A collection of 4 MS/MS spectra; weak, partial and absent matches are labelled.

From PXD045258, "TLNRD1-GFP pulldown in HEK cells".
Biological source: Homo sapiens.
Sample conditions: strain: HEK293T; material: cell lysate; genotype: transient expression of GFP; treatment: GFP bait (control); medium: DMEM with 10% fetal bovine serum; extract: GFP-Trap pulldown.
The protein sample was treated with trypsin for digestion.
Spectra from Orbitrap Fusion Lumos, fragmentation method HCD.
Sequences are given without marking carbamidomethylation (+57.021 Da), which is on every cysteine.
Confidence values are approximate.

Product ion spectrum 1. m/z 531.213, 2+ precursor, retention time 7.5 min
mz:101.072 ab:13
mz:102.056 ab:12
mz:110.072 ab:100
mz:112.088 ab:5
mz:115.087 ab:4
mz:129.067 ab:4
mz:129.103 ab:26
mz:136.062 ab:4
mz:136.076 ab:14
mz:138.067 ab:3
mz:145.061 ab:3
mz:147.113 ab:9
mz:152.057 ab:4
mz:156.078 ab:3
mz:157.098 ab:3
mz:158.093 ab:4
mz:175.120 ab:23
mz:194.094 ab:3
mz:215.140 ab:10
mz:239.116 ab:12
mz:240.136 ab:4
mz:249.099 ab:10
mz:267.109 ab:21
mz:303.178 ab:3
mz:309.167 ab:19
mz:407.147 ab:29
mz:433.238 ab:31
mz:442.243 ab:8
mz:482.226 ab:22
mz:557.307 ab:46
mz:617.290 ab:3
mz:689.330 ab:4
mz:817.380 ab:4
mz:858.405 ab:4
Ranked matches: no confident match

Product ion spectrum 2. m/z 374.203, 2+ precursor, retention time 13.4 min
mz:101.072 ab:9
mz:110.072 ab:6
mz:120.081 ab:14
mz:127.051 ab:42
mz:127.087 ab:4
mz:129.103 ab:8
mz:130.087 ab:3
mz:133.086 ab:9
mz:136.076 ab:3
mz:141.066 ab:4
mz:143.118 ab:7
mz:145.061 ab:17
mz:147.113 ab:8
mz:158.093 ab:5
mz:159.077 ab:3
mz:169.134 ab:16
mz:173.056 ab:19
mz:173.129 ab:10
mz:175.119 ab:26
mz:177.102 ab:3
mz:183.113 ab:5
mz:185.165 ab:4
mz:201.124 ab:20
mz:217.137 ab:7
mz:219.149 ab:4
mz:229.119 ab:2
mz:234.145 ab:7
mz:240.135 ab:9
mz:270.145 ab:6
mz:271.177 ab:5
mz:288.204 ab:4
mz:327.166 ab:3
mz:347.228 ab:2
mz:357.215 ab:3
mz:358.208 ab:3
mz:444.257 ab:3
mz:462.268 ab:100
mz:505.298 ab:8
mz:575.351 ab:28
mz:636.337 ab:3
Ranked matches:
1. GDLSSIR (likely, 65%)
Assignments: 462.268 = y4, 575.351 = y5, 175.119 = y1, 201.124 = internal LS, 173.056 = b2, 145.061 = a2, 173.129 = internal LS-CO, 271.177 = y2-NH3, 158.093 = y1-NH3, 183.113 = internal LS-H2O, 288.204 = y2, 444.257 = y4-H2O, 358.208 = y3-NH3, 229.119 = internal DL

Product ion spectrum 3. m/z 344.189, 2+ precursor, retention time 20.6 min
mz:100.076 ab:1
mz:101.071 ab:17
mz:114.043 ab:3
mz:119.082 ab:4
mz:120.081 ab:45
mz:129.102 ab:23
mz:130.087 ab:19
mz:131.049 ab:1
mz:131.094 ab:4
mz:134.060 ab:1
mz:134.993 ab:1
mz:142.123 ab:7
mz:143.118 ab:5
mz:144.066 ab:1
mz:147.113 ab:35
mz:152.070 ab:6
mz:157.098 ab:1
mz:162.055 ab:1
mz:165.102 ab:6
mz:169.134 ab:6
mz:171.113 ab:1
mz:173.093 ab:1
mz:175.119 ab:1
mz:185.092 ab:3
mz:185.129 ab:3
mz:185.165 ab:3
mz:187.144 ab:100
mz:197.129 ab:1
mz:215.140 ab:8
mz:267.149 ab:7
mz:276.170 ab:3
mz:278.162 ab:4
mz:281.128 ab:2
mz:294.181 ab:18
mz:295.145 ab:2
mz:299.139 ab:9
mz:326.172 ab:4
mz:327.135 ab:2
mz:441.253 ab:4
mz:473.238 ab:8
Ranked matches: no reliable match

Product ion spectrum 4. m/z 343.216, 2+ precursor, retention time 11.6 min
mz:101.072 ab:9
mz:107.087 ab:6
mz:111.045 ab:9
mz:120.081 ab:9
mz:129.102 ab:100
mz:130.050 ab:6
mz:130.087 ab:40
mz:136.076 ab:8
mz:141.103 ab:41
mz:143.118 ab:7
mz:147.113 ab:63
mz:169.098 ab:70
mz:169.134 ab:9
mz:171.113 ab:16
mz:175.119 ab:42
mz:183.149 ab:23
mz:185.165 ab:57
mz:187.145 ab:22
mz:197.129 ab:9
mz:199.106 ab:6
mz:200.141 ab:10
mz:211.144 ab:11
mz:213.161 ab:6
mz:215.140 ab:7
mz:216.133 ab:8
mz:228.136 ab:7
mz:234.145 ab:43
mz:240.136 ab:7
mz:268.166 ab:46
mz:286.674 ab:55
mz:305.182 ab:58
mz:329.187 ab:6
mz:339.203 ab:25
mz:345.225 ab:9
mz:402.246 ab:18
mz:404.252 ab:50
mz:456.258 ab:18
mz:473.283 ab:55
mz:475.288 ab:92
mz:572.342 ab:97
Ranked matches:
1. LPAVASK (probable, 95%)
Assignments: 129.102 = y1-H2O, 572.342 = y6, 475.288 = y5, 169.098 = internal PA, 147.113 = y1, 305.182 = y3, 286.674 = y6 2+, 404.252 = y4, 268.166 = internal PAV, 234.145 = y2, 141.103 = internal PA-CO, 130.087 = y1-NH3, 339.203 = internal PAVA, 183.149 = a2, 171.113 = internal AV, 211.144 = b2, 216.133 = y2-H2O, 143.118 = internal AV-CO